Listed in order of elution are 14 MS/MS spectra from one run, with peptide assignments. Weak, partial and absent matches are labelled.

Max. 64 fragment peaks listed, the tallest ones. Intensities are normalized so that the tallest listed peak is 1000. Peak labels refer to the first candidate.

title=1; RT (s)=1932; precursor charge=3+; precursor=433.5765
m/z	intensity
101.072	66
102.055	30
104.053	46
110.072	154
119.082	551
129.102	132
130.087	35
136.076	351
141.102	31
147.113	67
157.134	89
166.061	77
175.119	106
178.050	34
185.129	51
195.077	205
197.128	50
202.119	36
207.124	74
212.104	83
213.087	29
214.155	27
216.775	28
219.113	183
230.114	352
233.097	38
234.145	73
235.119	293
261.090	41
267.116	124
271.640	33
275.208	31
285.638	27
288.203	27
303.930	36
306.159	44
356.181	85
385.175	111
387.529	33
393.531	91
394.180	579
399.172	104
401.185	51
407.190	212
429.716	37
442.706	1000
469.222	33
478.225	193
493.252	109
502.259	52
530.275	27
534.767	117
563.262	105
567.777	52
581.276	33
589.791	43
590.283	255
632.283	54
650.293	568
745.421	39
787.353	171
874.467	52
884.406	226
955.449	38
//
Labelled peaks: {"147.113": "y1+", "275.208": "y2+", "493.252": "y8++", "129.102": "y1-H2O+", "130.087": "y1-NH3+", "429.716": "b8-H2O++", "102.055": "imm E"}
Likeliest peptide: KLAEFGTEFKK picked at isotope +1
Estimated probability: 0.20
Close rivals: TQQPVARLEEK [0.10]
More than one peptide fits the precursor and some of the fragments.

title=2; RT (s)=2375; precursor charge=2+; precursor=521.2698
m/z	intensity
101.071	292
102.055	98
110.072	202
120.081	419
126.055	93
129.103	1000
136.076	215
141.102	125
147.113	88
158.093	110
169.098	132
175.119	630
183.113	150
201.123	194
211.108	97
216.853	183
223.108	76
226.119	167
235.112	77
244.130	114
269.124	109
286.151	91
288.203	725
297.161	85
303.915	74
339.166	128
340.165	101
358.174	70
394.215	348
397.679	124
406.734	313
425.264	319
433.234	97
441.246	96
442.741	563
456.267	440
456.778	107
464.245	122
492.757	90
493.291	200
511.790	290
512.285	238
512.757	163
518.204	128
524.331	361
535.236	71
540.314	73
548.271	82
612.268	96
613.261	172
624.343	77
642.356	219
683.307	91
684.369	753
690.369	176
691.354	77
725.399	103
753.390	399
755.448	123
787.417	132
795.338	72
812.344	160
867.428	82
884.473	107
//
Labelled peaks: {"175.119": "y1+", "288.203": "y2+", "425.264": "y3+", "524.331": "y4+", "684.369": "y5+", "406.734": "y6++", "464.245": "y7++", "492.757": "y8++", "358.174": "b4+", "518.204": "b5+", "867.428": "b8+", "158.093": "y1-NH3+", "340.165": "b4-H2O+", "512.757": "p-NH3++", "110.072": "imm H"}
Likeliest peptide: GGDKC(+57.02)VHLR
Estimated probability: 0.99
Close rivals: none close
Mods: carbamidomethylation on C5
Mass error: +6.2 ppm
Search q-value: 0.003

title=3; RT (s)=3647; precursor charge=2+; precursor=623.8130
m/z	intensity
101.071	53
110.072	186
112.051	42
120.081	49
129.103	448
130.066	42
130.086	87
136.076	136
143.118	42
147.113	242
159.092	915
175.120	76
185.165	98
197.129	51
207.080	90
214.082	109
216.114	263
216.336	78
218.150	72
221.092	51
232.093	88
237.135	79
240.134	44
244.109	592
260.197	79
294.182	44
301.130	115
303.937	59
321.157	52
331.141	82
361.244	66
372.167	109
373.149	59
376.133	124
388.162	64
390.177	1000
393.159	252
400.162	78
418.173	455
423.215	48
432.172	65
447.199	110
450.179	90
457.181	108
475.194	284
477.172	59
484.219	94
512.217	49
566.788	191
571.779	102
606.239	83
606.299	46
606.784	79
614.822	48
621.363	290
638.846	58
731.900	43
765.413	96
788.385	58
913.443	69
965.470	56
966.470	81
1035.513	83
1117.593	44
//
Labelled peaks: {"147.113": "y1+", "260.197": "y2+", "361.244": "y3+", "621.363": "y5+", "1035.513": "y9+", "566.788": "y10++", "129.103": "y1-H2O+", "130.086": "y1-NH3+", "136.076": "imm Y"}
Likeliest peptide: NPN(-17.03)GPYPYTLK
Estimated probability: 0.35
Close rivals: none close

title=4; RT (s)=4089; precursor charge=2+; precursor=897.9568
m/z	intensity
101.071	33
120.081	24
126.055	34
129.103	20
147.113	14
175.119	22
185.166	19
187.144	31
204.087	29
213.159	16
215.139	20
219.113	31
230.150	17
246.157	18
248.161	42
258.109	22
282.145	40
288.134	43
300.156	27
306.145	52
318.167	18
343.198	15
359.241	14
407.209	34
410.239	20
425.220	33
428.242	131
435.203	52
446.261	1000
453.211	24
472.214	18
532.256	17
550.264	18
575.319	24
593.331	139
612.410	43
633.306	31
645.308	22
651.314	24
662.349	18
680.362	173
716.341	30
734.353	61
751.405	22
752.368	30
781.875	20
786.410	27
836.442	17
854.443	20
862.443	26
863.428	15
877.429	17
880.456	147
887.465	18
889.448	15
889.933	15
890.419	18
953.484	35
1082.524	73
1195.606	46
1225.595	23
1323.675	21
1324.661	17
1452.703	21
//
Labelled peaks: {"175.119": "y1+", "246.157": "y2+", "359.241": "y3+", "953.484": "y9+", "1082.524": "y10+", "1195.606": "y11+", "1323.675": "y12+", "1452.703": "y13+", "215.139": "b2+", "343.198": "b3+", "781.875": "y14-H2O++", "187.144": "a2+", "889.448": "p-NH3++", "101.071": "imm Q"}
Likeliest peptide: TLQEQLEN(-17.03)GPNTQLAR
Estimated probability: 0.15
Close rivals: TLQEQLENGPN(-17.03)TQLAR [0.15]; TLQEQLENGPNTQ(-17.03)LAR [0.10]
The fragments leave the site open.

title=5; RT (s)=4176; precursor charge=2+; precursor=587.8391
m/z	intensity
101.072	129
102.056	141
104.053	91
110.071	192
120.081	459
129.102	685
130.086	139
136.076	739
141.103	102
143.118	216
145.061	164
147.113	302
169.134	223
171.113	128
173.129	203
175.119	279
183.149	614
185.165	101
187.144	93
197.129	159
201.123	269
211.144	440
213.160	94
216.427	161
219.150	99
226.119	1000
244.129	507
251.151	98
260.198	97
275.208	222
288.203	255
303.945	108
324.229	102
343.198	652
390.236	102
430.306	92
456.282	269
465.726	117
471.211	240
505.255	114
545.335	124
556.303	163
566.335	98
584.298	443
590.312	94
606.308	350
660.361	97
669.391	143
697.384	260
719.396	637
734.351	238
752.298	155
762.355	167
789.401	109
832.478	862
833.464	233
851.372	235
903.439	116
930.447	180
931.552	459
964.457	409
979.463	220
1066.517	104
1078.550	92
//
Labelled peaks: {"147.113": "y1+", "275.208": "y2+", "390.236": "y3+", "606.308": "y5+", "719.396": "y6+", "832.478": "y7+", "931.552": "y8+", "145.061": "b1+", "244.129": "b2+", "343.198": "b3+", "456.282": "b4+", "129.102": "y1-H2O+", "130.086": "y1-NH3+", "226.119": "b2-H2O+"}
Likeliest peptide: (+43.01)-TVVLLTDDKK
Estimated probability: 0.90
Close rivals: none close
Mods: carbamylation on the N-terminus
Mass error: +2.7 ppm
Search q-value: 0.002

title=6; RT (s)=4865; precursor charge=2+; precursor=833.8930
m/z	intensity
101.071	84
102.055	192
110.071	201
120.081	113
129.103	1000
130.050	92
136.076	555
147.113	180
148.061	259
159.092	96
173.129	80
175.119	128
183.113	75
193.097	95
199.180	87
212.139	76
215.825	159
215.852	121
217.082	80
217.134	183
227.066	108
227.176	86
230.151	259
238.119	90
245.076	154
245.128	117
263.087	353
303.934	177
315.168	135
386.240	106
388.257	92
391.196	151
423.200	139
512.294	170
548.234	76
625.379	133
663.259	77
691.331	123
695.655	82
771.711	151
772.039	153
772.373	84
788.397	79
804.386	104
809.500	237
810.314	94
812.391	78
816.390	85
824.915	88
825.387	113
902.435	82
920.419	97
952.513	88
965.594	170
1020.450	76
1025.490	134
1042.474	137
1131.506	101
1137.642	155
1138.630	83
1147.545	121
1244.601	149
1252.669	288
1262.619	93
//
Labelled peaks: {"147.113": "y1+", "388.257": "y4+", "788.397": "y8+", "902.435": "y9+", "1131.506": "y11+", "1244.601": "y12+", "423.200": "b3+", "129.103": "y1-H2O+", "825.387": "p-NH3++", "102.055": "imm E", "110.071": "imm H"}
Likeliest peptide: (+43.01)-ELHLNDNPMGDAGLK
Estimated probability: 0.35
Close rivals: none close

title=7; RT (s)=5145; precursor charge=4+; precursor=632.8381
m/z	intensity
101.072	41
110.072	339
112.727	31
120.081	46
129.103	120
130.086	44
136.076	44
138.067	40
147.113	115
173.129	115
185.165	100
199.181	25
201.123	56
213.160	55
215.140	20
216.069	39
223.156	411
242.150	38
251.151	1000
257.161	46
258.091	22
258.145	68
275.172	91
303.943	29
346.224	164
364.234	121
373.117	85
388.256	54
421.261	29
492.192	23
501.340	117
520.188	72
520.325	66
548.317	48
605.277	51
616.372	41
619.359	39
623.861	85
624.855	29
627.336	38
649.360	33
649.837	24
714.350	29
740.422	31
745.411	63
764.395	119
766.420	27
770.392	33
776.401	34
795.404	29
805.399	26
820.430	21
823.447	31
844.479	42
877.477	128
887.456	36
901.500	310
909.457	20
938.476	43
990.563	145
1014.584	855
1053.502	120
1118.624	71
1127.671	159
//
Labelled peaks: {"147.113": "y1+", "887.456": "y8+", "649.837": "y12++", "714.350": "y13++", "820.430": "y15++", "776.401": "y21+++", "201.123": "b2+", "129.103": "y1-H2O+", "130.086": "y1-NH3+", "173.129": "a2+"}
Likeliest peptide: SLEETSKLVIEDAPKPC(+57.02)VPVGMK picked at isotope +1
Estimated probability: 0.60
Close rivals: VLSVC(+57.02)PEVFTMHQRDIDRVVK [0.05]
More than one peptide fits the precursor and some of the fragments.

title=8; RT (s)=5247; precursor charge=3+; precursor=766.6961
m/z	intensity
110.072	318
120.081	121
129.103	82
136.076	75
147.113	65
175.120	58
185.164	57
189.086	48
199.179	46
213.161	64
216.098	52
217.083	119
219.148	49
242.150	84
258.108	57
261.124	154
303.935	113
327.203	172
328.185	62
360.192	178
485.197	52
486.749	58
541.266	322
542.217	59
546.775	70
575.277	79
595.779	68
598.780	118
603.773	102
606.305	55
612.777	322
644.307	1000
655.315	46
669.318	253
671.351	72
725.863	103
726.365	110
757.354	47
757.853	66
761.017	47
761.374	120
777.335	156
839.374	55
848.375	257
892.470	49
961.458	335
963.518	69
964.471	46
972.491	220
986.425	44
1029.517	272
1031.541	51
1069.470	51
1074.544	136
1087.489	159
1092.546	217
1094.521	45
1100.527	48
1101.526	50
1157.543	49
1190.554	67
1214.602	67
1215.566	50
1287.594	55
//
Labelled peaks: {"175.120": "y1+", "575.277": "y5+", "777.335": "y7+", "848.375": "y8+", "961.458": "y9+", "1074.544": "y10+", "606.305": "y11++", "839.374": "b7+", "1087.489": "b9+", "612.777": "b10++", "669.318": "b11++", "725.863": "b12++", "761.374": "b13++", "1069.470": "b9-H2O+", "603.773": "b10-H2O++", "761.017": "p-NH3+++", "110.072": "imm H", "120.081": "imm F", "726.365": "b12++ isotope"}
Likeliest peptide: C(+39.99)EDRPVVFTHLLASDSESPR
Estimated probability: 0.35
Close rivals: none close

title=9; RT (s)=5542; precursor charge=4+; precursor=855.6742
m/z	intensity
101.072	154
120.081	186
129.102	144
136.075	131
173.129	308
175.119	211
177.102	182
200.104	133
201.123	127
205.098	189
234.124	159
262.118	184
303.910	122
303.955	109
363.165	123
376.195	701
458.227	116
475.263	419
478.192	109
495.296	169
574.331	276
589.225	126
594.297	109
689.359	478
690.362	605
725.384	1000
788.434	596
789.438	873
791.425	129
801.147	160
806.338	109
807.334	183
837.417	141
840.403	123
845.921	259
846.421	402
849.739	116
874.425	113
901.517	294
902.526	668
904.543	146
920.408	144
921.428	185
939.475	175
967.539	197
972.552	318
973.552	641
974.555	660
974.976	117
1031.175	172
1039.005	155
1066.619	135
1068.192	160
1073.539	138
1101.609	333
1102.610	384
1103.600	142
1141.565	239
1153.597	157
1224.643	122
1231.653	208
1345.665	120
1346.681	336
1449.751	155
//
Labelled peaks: {"175.119": "y1+", "874.425": "y14++", "1039.005": "y17++", "1073.539": "y27+++", "201.123": "b2+", "458.227": "b4+", "173.129": "a2+", "101.072": "imm Q"}
Likeliest peptide: TVQETIDKAQEVEAELLESHQEETQQLHR picked at isotope +1
Estimated probability: 0.25
Close rivals: none close

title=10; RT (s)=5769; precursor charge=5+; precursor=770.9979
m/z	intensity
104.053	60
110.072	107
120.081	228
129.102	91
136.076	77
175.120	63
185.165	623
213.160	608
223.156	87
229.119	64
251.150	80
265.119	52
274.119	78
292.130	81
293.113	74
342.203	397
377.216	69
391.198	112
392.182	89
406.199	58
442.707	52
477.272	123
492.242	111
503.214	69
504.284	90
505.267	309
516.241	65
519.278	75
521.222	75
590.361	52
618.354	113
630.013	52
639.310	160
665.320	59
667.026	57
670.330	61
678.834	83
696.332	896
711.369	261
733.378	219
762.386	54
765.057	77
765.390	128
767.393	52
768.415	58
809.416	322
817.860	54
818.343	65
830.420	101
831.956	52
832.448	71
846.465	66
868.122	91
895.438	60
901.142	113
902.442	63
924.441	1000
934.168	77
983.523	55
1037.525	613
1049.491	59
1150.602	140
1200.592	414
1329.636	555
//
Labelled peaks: {"175.120": "y1+", "711.369": "y12++", "831.956": "y14++", "630.013": "y16+++", "830.420": "y21+++", "868.122": "y22+++", "901.142": "y23+++", "934.168": "y24+++", "251.150": "b2+", "670.330": "b6+", "1049.491": "b9+", "265.119": "y5-H2O++", "392.182": "b7-H2O++", "442.707": "b8-H2O++", "516.241": "b9-H2O++", "223.156": "a2+", "104.053": "imm M", "110.072": "imm H", "120.081": "imm F"}
Likeliest peptide: HINSAFMTFVVLDKDDQPQKLPWIRPQPGEGER picked at isotope +2
Estimated probability: 0.85
Close rivals: none close
Mods: none
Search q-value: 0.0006

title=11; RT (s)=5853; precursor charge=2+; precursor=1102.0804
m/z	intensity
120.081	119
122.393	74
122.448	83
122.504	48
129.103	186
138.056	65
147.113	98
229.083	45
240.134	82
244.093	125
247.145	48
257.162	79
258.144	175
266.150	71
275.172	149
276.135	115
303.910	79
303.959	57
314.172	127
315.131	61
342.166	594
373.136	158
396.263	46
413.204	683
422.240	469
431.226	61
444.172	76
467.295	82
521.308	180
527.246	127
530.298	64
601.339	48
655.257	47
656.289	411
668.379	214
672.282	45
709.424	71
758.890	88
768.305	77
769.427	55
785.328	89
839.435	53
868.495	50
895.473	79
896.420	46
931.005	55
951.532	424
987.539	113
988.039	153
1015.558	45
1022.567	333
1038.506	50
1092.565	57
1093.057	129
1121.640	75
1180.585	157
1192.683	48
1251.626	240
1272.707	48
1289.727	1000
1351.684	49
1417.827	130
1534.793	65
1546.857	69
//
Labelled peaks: none
Likeliest peptide: no peptide assigned

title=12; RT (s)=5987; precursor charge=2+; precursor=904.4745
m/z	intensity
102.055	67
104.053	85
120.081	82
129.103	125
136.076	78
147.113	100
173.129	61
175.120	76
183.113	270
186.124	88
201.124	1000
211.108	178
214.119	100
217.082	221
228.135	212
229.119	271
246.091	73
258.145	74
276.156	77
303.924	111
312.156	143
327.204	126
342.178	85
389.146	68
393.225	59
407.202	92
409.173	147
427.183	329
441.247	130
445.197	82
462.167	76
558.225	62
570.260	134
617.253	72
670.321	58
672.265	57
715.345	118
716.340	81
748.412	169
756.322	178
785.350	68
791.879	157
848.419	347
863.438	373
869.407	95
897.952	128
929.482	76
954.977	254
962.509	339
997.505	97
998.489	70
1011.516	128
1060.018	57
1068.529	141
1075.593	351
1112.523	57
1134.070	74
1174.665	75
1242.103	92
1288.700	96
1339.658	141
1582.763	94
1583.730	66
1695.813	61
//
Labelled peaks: {"175.120": "y1+", "393.225": "y3+", "748.412": "y7+", "863.438": "y8+", "962.509": "y9+", "1075.593": "y10+", "1174.665": "y11+", "1288.700": "y12+", "389.146": "b4-H2O+", "617.253": "b6-NH3+", "715.345": "b7-H2O+", "102.055": "a1+", "228.135": "internal-GGL", "327.204": "internal-LNV", "342.178": "internal-GGLN", "120.081": "imm F", "136.076": "imm Y"}
Likeliest peptide: EYGGLNVLVN(+0.98)NAGIAFR
Estimated probability: 0.98
Close rivals: none close
Mods: deamidation on N10
Mass error: +4.4 ppm
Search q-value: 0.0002

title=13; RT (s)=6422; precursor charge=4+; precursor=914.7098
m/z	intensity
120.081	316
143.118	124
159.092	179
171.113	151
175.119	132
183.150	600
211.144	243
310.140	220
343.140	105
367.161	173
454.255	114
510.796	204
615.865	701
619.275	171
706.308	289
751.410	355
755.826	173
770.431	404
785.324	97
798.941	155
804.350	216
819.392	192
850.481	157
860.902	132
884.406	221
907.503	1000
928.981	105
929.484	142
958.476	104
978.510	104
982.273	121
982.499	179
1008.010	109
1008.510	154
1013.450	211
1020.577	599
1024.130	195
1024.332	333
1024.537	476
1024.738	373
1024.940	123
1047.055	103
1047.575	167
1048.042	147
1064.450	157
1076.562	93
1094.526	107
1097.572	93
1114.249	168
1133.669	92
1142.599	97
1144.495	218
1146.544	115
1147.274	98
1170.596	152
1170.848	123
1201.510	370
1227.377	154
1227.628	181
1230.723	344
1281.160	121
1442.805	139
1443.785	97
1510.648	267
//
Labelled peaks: {"619.275": "y5+", "310.140": "y5++", "706.308": "y6+", "819.392": "y7+", "1094.526": "y9+", "171.113": "b2+", "1142.599": "b20++", "143.118": "a2+", "120.081": "imm F"}
Likeliest peptide: GIVPLAQSFKENEMRENLQVFEFQLSPEDMK picked at isotope +2
Estimated probability: 0.55
Close rivals: none close

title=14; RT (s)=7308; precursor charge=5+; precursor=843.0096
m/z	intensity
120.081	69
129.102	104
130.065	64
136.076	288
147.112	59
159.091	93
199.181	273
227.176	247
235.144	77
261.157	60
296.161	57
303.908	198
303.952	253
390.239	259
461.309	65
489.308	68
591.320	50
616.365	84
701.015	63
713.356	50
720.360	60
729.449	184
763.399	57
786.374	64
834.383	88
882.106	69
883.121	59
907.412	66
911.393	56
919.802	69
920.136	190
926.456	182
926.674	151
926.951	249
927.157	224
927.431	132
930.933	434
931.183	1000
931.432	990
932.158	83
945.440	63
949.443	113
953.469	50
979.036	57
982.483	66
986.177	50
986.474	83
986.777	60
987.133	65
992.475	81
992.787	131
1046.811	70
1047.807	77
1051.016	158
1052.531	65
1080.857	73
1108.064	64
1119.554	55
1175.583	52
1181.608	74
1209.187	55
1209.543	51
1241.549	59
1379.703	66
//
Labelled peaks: {"147.112": "y1+", "1175.583": "y11+", "713.356": "y13++", "982.483": "y17++", "1051.016": "y18++", "701.015": "y18+++", "949.443": "y24+++", "992.475": "y25+++", "1046.811": "y26+++", "227.176": "b2+", "390.239": "b3+", "489.308": "b4+", "129.102": "y1-H2O+", "199.181": "a2+", "461.309": "a4+", "296.161": "internal-PPT", "120.081": "imm F", "136.076": "imm Y", "159.091": "imm W"}
Likeliest peptide: LLYVPPTWTYEC(+57.02)DEDLIHFLYDHLGKEDENLGSVK picked at isotope +2
Estimated probability: 0.90
Close rivals: none close
Mods: carbamidomethylation on C12
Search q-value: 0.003

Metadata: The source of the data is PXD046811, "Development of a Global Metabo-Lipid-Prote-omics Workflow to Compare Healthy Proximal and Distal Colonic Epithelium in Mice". The analysed material came from Mus musculus. Proteins were subjected to digestion with trypsin. Which instrument and fragmentation? Q Exactive HF-X and HCD.